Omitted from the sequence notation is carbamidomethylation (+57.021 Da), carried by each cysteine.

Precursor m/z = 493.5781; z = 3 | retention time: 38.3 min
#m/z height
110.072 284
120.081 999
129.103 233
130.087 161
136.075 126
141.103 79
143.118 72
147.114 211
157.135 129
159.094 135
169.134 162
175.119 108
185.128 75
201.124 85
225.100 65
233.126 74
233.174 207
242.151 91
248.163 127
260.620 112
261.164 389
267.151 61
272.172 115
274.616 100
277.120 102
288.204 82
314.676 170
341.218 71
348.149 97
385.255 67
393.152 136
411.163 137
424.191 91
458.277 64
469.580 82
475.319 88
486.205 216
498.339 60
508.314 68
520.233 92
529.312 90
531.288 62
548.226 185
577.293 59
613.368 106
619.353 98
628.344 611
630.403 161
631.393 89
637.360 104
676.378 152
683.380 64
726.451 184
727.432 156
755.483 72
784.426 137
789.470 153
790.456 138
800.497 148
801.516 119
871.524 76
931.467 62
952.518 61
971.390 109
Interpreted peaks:
120.081 F immonium
110.072 H immonium
129.103 y1-H2O
486.205 b8++
147.114 y1
548.226 b5
130.087 y1-NH3
784.426 y6
411.163 b4
393.152 b4-H2O
248.163 y2
971.390 b8
637.360 y5
274.616 b5++
619.353 y5-H2O
348.149 b6++
424.191 int. FFE
508.314 y4
225.100 a2
Sequence: (fo)-SHSAHFFEFLTK, probability 0.80
Precursor neutral mass: 1477.712 Da

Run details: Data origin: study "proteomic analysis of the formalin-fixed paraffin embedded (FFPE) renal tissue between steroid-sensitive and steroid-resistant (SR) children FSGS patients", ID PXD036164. The sample was taken from Homo sapiens. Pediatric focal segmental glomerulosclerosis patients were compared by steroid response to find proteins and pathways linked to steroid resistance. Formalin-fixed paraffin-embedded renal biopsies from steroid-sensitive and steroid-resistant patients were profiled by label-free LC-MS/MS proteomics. The protein sample was treated with trypsin for digestion. Peptides were fragmented with HCD and the spectra were recorded on Q Exactive HF.